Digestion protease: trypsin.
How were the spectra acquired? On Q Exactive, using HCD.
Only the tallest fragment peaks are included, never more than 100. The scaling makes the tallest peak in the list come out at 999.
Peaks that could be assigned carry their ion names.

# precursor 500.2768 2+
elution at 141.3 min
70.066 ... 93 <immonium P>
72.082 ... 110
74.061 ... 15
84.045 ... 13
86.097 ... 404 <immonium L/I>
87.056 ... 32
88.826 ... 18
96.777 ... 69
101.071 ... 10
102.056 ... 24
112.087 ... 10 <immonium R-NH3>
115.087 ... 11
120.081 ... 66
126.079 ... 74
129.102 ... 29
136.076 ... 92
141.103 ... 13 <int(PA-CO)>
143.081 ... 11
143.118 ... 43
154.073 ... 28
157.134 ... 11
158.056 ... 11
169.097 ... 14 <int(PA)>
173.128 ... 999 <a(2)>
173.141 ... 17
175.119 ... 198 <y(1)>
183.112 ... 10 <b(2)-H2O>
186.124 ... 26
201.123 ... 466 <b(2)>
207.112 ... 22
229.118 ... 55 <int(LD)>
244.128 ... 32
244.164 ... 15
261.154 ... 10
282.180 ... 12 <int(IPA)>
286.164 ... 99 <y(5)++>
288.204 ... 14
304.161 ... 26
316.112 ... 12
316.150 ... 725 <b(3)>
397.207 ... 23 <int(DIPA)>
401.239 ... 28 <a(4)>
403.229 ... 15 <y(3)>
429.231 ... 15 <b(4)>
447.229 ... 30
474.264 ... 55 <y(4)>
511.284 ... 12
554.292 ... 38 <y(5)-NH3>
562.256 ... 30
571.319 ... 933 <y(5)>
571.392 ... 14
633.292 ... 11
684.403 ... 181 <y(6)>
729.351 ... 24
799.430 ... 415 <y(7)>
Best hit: SLDIPALDR, fairly high, 90%; or SLDLPALDR, very low, 10%
The I/L forms fit the peaks equally well.
Modified residues: none; Elemental formula: C43H74N12O15; Theoretical neutral mass: 998.5397 Da; Error: -0.6 ppm; Explained intensity: 83%; Cleavages seen: 6 of 8; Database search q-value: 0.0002; Observed mass: 998.539 Da; Order not fixed by the main ion series: S1-L2, L7-D8